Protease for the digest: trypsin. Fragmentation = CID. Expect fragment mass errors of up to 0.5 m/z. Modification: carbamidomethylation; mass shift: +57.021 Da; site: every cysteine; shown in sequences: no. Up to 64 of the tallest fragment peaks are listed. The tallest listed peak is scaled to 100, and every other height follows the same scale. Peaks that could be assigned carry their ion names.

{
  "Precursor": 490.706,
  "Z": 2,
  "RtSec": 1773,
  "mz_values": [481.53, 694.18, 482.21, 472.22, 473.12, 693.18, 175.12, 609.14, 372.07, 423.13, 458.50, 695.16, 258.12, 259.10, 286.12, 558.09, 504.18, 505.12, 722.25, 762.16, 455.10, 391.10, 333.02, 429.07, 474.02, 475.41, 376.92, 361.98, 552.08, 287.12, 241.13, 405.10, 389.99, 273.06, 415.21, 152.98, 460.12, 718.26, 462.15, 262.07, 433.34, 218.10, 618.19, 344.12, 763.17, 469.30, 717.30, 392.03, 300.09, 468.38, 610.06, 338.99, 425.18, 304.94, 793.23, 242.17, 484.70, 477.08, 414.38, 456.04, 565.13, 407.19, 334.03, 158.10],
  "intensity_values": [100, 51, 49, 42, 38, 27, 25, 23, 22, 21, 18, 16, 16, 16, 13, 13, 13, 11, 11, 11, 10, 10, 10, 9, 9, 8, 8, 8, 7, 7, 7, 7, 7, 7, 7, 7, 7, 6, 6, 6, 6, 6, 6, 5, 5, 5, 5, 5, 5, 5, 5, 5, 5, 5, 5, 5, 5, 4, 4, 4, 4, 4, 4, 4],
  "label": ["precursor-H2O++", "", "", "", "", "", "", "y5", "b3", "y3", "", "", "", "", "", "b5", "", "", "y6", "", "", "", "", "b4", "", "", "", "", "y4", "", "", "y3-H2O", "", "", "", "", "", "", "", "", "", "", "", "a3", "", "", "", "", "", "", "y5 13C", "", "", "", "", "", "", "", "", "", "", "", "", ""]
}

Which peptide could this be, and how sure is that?
[Gln->pyro-Glu]-QM[Oxidation]LGEEM[Oxidation]K, probable, 90%

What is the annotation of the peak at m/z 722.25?
m/z: 722.25 | Ion: y6 | Description: the last 6 residues (LGEEMK), charge 1+

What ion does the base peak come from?
m/z 481.53: precursor-H2O++, the whole peptide after loss of water.

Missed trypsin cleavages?
No site was missed.